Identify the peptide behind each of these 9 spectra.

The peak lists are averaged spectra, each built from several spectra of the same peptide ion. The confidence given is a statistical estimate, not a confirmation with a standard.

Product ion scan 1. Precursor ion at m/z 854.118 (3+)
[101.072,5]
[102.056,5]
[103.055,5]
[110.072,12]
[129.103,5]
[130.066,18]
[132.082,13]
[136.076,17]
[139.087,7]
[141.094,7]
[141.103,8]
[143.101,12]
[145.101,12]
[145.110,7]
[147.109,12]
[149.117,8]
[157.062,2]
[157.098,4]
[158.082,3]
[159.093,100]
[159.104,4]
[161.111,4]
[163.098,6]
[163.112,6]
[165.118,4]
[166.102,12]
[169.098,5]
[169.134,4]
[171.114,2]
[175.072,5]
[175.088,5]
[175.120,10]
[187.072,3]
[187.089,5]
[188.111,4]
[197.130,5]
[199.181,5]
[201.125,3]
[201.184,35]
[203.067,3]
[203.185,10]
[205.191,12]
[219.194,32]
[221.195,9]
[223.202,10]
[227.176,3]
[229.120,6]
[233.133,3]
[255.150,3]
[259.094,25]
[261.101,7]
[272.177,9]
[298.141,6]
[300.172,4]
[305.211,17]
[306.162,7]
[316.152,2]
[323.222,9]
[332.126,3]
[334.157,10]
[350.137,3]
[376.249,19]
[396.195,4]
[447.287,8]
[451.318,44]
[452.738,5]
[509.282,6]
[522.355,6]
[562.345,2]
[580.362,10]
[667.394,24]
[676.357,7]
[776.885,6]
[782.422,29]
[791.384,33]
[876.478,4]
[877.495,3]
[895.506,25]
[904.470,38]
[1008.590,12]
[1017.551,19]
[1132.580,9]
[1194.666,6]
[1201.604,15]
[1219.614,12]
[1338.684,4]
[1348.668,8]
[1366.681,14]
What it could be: {"(+304.21)-AANDDLLN(+0.98)SFWLLDSEK(+304.21)": "99%"}
Calculated mass: 2559.3318 Da
Explained intensity: 56%
Interpreted peaks: {"Imm-E": 102.056, "Imm-W": 159.093, "int. N(+0.98)S-CO": 175.072, "int. LL-CO": 199.181, "int. DL-CO": 201.125, "int. N(+0.98)S": 203.067, "int. LL": 227.176, "int. DL": 229.120, "int. WL-CO": 272.177, "int. LN(+0.98)S-H2O": 298.141, "int. WL": 300.172, "tag ion": 305.211, "int. FW-CO": 306.162, "int. LN(+0.98)S": 316.152, "int. N(+0.98)SF-H2O": 332.126, "int. FW": 334.157, "int. N(+0.98)SF": 350.137, "b1": 376.249, "b2": 447.287, "y1": 451.318, "y2-H2O": 562.345, "y2": 580.362, "y3": 667.394, "b4": 676.357, "y4": 782.422, "b5": 791.384, "y12-H2O^2+": 876.478, "y5-H2O": 877.495, "y5": 895.506, "b6": 904.470, "y6": 1008.590, "b7": 1017.551, "b8": 1132.580, "y7": 1194.666, "b9-H2O": 1201.604, "b9": 1219.614, "a10": 1338.684, "b10-H2O": 1348.668, "b10": 1366.681}

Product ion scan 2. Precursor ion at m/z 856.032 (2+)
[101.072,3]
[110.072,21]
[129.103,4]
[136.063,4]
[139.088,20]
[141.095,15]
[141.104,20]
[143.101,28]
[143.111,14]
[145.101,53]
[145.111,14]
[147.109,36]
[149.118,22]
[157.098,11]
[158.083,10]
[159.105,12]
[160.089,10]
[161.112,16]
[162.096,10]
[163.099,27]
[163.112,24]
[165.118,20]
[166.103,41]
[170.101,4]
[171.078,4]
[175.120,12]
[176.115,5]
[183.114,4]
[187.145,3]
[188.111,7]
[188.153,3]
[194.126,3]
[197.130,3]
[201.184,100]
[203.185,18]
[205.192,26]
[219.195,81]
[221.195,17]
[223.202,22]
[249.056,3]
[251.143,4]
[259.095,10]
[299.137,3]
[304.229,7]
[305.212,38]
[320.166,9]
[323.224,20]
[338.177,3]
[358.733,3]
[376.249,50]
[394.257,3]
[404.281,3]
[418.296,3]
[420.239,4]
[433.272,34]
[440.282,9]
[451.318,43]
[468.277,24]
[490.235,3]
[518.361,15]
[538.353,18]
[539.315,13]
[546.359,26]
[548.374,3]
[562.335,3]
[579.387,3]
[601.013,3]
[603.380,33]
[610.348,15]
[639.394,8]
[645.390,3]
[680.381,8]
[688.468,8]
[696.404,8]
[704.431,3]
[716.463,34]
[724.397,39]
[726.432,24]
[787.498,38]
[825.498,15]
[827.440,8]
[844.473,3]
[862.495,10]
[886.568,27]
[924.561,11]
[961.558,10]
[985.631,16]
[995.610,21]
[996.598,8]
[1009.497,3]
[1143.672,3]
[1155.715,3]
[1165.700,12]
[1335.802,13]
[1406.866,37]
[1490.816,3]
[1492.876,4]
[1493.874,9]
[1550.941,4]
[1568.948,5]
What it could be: {"(+304.21)-AGLGIAVVSTSK(+304.21)": "99%"}
Calculated mass: 1710.0501 Da
Explained intensity: 32%
Interpreted peaks: {"tag ion": 305.212, "b1": 376.249, "b2": 433.272, "y1": 451.318, "a3": 518.361, "y2": 538.353, "b3": 546.359, "b4": 603.380, "y3": 639.394, "a5": 688.468, "b5": 716.463, "y4": 726.432, "b6": 787.498, "y5": 825.498, "b7": 886.568, "y6": 924.561, "b8": 985.631, "y7": 995.610, "y7 13C": 996.598, "b10-H2O": 1155.715, "y9": 1165.700, "y11": 1335.802}

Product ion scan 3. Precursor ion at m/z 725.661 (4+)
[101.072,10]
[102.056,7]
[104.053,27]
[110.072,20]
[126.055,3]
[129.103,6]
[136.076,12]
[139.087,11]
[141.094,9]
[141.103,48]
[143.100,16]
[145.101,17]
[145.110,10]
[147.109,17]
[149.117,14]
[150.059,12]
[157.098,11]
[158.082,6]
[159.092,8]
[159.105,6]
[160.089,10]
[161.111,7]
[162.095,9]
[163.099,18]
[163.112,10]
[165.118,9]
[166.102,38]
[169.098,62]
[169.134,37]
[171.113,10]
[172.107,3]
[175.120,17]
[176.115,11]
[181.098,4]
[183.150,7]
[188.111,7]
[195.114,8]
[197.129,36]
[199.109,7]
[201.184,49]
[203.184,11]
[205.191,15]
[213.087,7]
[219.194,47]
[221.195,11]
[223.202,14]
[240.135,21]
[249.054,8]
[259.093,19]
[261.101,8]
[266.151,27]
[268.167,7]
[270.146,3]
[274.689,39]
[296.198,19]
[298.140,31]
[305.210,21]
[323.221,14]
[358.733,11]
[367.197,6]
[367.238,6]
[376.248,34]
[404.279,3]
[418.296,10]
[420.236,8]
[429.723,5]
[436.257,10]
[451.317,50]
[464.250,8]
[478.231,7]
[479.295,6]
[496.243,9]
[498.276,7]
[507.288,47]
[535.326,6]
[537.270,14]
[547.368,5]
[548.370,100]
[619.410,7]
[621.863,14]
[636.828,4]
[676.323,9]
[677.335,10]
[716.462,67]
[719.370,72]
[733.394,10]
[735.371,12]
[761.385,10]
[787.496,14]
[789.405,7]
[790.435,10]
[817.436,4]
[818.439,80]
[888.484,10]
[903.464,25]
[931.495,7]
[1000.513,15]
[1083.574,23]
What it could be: {"(+304.21)-AMPDVPPAPTPAEPAAPVVAPAPK(+304.21)": "90%"}
Calculated mass: 2898.6139 Da
Explained intensity: 46%
Interpreted peaks: {"Imm-E": 102.056, "Imm-M": 104.053, "int. PAA": 240.135, "int. PPA": 266.151, "int. APV": 268.167, "int. APT": 270.146, "y2^2+": 274.689, "int. PVV": 296.198, "int. PAE": 298.140, "tag ion": 305.210, "y4^2+": 358.733, "int. PAPT": 367.197, "int. APVV": 367.238, "b1": 376.248, "int. PAAPV": 436.257, "y1": 451.317, "int. PPAPT": 464.250, "a2": 479.295, "int. PTPAE": 496.243, "b2": 507.288, "int. PAAPVV": 535.326, "int. PAEPAA": 537.270, "y2": 548.370, "y3": 619.410, "y4": 716.462, "b4": 719.370, "y5": 787.496, "a5": 790.435, "b5": 818.439, "b8": 1083.574}

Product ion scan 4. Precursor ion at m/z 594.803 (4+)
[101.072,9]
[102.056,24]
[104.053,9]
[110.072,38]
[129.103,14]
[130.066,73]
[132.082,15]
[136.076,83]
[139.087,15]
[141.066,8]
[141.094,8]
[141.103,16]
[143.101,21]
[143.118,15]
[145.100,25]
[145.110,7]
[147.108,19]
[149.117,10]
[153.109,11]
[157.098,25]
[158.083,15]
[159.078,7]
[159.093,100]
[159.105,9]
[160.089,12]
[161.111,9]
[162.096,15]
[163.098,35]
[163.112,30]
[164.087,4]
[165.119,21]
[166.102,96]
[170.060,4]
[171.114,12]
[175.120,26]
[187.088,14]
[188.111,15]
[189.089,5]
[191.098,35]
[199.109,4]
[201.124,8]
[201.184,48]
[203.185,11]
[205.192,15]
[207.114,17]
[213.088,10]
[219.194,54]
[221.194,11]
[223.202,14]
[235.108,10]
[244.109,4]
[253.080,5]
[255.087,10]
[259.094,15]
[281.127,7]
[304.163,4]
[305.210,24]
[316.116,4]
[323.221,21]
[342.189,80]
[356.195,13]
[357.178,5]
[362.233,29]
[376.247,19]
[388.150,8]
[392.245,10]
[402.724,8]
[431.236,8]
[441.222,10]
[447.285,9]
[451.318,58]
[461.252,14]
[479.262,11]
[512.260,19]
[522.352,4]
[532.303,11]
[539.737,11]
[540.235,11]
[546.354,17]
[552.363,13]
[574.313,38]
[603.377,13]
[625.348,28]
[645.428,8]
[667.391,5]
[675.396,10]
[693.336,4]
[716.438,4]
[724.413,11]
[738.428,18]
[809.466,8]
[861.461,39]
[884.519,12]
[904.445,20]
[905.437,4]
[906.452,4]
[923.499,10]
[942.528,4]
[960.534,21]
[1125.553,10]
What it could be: {"(+304.21)-GPDWSGIYASDNAILAHER": "99%"}
Calculated mass: 2375.1813 Da
Explained intensity: 27%
Interpreted peaks: {"Imm-E": 102.056, "Imm-H": 110.072, "Imm-Y": 136.076, "Imm-W": 159.093, "y1": 175.120, "y2": 304.163, "tag ion": 305.210, "b1": 362.233, "int. ASDN": 388.150, "y3": 441.222, "y4": 512.260, "b3": 574.313, "y5": 625.348, "y6": 738.428, "y7": 809.466, "b6": 904.445, "b6 13C": 905.437, "b6 13C2": 906.452, "y8": 923.499, "y10": 1125.553}

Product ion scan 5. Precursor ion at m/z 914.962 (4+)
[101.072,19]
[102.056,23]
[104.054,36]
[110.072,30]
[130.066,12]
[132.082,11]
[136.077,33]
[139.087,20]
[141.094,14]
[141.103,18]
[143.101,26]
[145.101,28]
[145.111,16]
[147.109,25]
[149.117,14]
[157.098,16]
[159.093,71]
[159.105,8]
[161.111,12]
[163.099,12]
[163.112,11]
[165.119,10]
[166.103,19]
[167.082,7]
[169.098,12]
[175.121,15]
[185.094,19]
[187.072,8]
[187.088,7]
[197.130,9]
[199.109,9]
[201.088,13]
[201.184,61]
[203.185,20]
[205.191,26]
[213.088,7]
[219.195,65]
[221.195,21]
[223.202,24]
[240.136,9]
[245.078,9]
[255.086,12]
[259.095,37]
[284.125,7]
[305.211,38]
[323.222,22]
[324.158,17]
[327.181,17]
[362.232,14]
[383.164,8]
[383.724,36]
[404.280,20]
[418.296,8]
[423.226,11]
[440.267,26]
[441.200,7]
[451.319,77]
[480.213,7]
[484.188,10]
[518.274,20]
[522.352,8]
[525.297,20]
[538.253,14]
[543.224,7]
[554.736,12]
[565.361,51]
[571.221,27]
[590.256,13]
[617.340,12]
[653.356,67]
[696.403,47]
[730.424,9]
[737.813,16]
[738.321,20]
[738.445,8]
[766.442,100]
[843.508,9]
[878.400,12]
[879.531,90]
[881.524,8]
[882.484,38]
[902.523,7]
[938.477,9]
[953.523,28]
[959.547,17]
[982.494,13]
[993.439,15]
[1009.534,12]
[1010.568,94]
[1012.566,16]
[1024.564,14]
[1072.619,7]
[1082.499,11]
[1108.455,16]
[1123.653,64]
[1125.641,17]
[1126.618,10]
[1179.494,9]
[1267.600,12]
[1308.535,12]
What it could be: {"(+304.21)-GYQLIMLPPEC(+57.02)SPPLDDAETTAAWMNK(+304.21)": "99%"}
Calculated mass: 3655.8186 Da
Explained intensity: 50%
Interpreted peaks: {"Imm-Q": 101.072, "Imm-E": 102.056, "Imm-M": 104.054, "Imm-Y": 136.077, "int. SP-CO": 157.098, "Imm-W": 159.093, "int. SP-H2O": 167.082, "int. SP": 185.094, "int. DA": 187.072, "int. AE": 201.088, "tag ion": 305.211, "int. PPE": 324.158, "b1": 362.232, "int. PPLD": 423.226, "int. PLDD": 441.200, "y1": 451.319, "int. PPEC(+57.02)": 484.188, "b2": 525.297, "int. PPLDD": 538.253, "y2": 565.361, "int. PPEC(+57.02)S": 571.221, "b3": 653.356, "y3": 696.403, "a4": 738.445, "b4": 766.442, "b5": 879.531, "y4": 882.484, "y5": 953.523, "y15^2+": 982.494, "b6": 1010.568, "y6": 1024.564, "b7": 1123.653, "y20^2+": 1267.600}

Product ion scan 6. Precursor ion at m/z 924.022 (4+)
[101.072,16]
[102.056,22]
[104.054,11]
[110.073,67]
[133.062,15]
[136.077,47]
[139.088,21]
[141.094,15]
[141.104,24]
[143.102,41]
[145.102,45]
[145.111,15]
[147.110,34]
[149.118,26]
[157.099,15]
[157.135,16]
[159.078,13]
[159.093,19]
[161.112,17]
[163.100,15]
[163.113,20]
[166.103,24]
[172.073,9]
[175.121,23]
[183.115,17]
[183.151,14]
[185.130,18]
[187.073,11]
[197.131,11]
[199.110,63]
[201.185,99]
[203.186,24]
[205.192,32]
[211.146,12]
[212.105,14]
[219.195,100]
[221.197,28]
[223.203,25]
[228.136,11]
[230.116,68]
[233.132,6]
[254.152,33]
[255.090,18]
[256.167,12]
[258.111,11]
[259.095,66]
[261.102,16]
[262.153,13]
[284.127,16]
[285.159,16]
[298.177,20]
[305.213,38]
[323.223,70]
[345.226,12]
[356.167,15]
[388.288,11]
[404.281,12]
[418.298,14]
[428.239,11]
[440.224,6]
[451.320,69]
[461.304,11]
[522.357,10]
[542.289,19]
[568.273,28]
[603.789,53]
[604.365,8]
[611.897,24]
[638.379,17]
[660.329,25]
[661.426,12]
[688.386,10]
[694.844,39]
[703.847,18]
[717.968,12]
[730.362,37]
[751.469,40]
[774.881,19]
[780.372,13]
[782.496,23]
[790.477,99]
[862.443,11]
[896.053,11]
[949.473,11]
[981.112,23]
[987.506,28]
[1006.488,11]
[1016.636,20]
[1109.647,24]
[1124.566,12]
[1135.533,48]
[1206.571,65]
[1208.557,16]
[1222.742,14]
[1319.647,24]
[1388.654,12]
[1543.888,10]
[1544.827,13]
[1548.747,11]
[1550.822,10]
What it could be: {"(+304.21)-C(+39.99)IVDSSGEALSAALAIGNIELVK(+304.21)PNQK(+304.21)": "99%"}
Calculated mass: 3692.0587 Da
Explained intensity: 27%
Interpreted peaks: {"Imm-Q": 101.072, "Imm-E": 102.056, "int. SAA-H2O": 212.105, "int. SAA": 230.116, "int. AAL": 256.167, "int. GEA": 258.111, "int. IGN": 285.159, "tag ion": 305.213, "y1": 451.320, "y5^2+": 611.897, "y6^2+": 661.426, "y7^2+": 717.968, "y8^2+": 782.496, "y4": 790.477, "b5": 862.443, "y10^2+": 896.053, "b6": 949.473, "y12^2+": 981.112, "b7": 1006.488, "y13^2+": 1016.636, "b8": 1135.533, "b9": 1206.571, "b10": 1319.647, "b11-H2O": 1388.654, "b13": 1548.747}

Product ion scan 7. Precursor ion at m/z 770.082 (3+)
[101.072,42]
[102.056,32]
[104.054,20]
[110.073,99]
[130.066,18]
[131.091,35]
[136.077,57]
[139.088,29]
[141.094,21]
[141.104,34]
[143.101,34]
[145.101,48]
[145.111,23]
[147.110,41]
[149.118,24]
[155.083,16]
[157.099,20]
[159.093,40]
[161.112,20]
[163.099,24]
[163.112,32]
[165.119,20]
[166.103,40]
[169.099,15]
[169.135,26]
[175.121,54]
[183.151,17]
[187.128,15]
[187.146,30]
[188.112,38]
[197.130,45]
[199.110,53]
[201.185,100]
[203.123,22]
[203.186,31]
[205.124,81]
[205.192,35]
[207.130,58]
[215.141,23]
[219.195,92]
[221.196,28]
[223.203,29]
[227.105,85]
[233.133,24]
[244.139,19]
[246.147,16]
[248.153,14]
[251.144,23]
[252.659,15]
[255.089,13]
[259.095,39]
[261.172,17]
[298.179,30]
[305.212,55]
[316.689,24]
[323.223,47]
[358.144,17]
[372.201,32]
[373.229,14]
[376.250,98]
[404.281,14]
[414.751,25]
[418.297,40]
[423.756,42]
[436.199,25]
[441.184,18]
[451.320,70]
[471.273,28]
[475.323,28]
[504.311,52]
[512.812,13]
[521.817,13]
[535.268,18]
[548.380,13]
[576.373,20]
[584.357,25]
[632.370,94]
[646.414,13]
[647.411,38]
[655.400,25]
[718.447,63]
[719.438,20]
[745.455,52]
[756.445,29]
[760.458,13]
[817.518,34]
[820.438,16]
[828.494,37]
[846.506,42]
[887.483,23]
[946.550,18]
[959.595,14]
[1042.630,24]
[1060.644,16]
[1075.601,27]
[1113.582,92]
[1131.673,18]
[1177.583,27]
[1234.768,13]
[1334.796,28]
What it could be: {"(+304.21)-AQQLTLTAPEMTALVGGM(+15.99)R": "99%"}
Calculated mass: 2307.2233 Da
Explained intensity: 29%
Interpreted peaks: {"Imm-Q": 101.072, "Imm-E": 102.056, "Imm-M": 104.054, "y1": 175.121, "tag ion": 305.212, "y4-CH4SO": 372.201, "b1": 376.250, "y4": 436.199, "y5-CH4SO": 471.273, "b2": 504.311, "y5": 535.268, "y6-CH4SO": 584.357, "b3": 632.370, "y7-CH4SO": 655.400, "b4": 745.455, "y8-CH4SO": 756.445, "y8": 820.438, "b5-H2O": 828.494, "b5": 846.506, "y9-CH4SO": 887.483, "b6": 959.595, "b7-H2O": 1042.630, "b7": 1060.644, "y11-CH4SO": 1113.582, "b8": 1131.673, "y11": 1177.583}

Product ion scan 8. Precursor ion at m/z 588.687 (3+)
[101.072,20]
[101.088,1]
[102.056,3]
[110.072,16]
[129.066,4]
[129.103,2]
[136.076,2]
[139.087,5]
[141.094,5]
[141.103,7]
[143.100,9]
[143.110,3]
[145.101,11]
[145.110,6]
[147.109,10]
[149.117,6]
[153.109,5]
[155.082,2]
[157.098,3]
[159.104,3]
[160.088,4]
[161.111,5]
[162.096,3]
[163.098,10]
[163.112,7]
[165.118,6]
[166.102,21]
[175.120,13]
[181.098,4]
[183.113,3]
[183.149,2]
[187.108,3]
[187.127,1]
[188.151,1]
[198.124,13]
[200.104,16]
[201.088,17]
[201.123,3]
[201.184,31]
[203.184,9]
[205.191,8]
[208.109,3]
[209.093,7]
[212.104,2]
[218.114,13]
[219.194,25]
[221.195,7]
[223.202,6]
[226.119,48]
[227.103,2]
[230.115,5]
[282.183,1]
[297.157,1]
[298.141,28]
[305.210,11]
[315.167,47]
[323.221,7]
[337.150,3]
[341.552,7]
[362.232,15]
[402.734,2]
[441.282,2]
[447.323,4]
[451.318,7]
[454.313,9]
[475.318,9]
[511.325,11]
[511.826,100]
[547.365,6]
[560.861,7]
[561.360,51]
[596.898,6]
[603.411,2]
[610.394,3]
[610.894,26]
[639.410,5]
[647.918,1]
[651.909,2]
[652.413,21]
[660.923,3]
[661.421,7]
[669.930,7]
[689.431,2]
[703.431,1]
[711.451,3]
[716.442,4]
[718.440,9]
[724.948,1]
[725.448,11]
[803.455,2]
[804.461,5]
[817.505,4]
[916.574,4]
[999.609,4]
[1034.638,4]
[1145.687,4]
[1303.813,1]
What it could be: {"(+304.21)-GIK(+304.21)DVVTQPQA": "99%"}
Calculated mass: 1763.0403 Da
Explained intensity: 55%
Interpreted peaks: {"Imm-Q": 101.072, "int. VT-H2O": 183.113, "int. QP-CO": 198.124, "y2-H2O": 200.104, "y2-NH3": 201.088, "int. VT": 201.123, "int. TQ-H2O": 212.104, "y2": 218.114, "int. QP": 226.119, "int. TQ": 230.115, "y3-H2O": 297.157, "y3-NH3": 298.141, "tag ion": 305.210, "y3": 315.167, "b1": 362.232, "a2": 447.323, "b3^2+": 454.313, "b2": 475.318, "b4^2+": 511.826, "b5^2+": 561.360, "b6^2+": 610.894, "b7-H2O^2+": 652.413, "b7^2+": 661.421, "b8-H2O^2+": 716.442, "b8^2+": 725.448, "b7-H2O": 1303.813}

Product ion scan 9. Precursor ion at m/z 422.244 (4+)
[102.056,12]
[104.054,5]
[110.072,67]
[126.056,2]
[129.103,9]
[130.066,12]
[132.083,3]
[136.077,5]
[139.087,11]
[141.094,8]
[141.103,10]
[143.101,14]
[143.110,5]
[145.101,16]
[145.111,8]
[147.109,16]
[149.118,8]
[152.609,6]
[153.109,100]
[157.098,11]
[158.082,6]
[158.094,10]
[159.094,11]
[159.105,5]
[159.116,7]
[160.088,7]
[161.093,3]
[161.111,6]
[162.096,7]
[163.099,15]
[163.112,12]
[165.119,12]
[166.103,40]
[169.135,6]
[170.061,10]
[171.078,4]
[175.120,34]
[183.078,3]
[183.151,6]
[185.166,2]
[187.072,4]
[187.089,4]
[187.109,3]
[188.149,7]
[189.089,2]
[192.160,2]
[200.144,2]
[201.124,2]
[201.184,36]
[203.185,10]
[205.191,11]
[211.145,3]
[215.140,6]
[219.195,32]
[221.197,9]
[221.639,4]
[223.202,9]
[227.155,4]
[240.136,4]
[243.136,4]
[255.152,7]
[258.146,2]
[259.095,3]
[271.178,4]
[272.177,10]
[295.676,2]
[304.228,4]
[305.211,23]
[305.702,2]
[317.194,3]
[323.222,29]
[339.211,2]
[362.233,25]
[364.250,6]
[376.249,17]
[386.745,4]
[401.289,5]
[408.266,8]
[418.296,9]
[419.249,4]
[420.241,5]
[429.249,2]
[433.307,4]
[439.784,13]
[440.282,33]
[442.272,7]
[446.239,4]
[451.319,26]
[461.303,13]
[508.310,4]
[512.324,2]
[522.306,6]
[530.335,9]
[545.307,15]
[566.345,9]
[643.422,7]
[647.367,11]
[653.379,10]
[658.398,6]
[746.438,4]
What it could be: {"(+304.21)-GVEGVTSVSDK(+304.21)": "90%"}
Calculated mass: 1684.9457 Da
Explained intensity: 13%
Interpreted peaks: {"Imm-E": 102.056, "tag ion": 305.211, "b1": 362.233, "y5^2+": 420.241, "a2": 433.307, "y1": 451.319, "b2": 461.303, "y2": 566.345, "b4": 647.367, "y3": 653.379, "b5": 746.438}

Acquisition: Source species: Escherichia coli. Fragmented by HCD.